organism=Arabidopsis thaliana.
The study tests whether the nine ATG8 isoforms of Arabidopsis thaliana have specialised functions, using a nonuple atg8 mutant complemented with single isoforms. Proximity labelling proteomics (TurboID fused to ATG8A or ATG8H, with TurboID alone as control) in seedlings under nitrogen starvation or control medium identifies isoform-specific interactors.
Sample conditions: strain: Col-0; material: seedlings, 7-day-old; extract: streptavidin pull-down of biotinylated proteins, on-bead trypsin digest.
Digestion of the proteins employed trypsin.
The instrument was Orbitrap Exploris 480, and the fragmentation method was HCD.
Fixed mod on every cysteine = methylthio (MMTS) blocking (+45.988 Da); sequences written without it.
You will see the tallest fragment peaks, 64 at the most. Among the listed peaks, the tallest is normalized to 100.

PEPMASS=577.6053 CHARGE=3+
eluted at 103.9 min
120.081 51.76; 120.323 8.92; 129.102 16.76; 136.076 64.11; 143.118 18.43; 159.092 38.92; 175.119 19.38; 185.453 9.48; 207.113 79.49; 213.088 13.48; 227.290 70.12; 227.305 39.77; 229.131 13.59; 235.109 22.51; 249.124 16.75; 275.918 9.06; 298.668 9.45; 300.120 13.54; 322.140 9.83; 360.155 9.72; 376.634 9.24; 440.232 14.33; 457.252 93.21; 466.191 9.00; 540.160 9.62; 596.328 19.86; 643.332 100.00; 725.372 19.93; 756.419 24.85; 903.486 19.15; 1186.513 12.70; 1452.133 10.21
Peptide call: AYSPDFM[Oxidation]FIWPNAR
Certainty: confident
PTMs: oxidation on M7
Mass error: +1.0 ppm
Intensity explained: 67%
Backbone bonds with an ion: 7 of 13
Explained peaks:
120.081 51.76 [F immonium]; 120.323 8.92 [?]; 129.102 16.76 [?]; 136.076 64.11 [Y immonium]; 143.118 18.43 [?]; 159.092 38.92 [W immonium]; 175.119 19.38 [y1]; 185.453 9.48 [?]; 207.113 79.49 [a2]; 213.088 13.48 [int(PD)]; 227.290 70.12 [?]; 227.305 39.77 [?]; 229.131 13.59 [y4++]; 235.109 22.51 [b2]; 249.124 16.75 [?]; 275.918 9.06 [?]; 298.668 9.45 [?]; 300.120 13.54 [int(SPD)]; 322.140 9.83 [b3]; 360.155 9.72 [int(PDF)]; 376.634 9.24 [?]; 440.232 14.33 [y4-NH3]; 457.252 93.21 [y4]; 466.191 9.00 [?]; 540.160 9.62 [?]; 596.328 19.86 [?]; 643.332 100.00 [y5]; 725.372 19.93 [?]; 756.419 24.85 [y6]; 903.486 19.15 [y7]; 1186.513 12.70 [?]; 1452.133 10.21 [?]